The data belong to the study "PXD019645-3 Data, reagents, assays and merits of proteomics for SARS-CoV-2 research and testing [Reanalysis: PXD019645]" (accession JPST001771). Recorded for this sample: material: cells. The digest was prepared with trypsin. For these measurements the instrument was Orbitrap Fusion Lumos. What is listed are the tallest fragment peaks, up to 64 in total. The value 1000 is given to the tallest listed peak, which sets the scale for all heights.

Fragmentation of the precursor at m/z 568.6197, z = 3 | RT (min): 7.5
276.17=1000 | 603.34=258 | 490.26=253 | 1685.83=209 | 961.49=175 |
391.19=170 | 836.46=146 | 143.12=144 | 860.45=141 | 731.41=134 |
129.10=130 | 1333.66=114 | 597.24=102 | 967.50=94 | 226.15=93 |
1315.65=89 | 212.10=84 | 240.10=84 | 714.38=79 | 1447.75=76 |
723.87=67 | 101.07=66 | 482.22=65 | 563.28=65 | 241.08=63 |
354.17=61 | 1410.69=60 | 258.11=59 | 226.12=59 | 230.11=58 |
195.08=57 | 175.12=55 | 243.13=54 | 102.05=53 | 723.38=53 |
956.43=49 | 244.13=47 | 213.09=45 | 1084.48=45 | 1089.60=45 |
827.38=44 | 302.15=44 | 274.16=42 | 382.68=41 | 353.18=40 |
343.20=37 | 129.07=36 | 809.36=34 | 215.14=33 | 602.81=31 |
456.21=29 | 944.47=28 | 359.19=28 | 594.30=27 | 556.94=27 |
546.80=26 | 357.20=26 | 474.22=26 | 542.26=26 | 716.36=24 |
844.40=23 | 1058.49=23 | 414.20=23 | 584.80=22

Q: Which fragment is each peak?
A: 101.07: a1 | 102.05: imm E | 175.12: y1 | 215.14: int(EL-28) | 230.11: a2 | 240.10: b2-18 | 241.08: b2-17 | 243.13: int(EL) | 244.13: int(DK) | 258.11: b2 | 276.17: y2 | 343.20: a3 | 353.18: b3-18 | 354.17: b3-17 | 357.20: y6-18(2+) | 359.19: int(KTE) | 391.19: y3 | 474.22: int(EDKT) | 482.22: b4-18 | 490.26: y4 | 594.30: y10-17(2+) | 597.24: b5-18 | 602.81: y10(2+) | 603.34: y5 | 714.38: y6-17 | 723.87: y12(2+) | 731.41: y6 | 827.38: b7-17 | 844.40: b7 | 860.45: y7 | 944.47: y8-17 | 961.49: y8 | 1084.48: b9-17 | 1089.60: y9 | 1315.65: y11-18 | 1333.66: y11 | 1410.69: b12-18

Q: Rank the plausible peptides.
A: QELEDKTEQLVDTR
Confidence in the match: confident, 99%

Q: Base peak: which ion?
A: m/z 276.17 is identified as y2, representing the last 2 residues (TR), charge 1+.

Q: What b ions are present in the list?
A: b2 and b7.

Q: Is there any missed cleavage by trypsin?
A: missed=1; after K6.

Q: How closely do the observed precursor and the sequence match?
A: That is an error of -0.1 ppm, since the calculated m/z is 568.6197.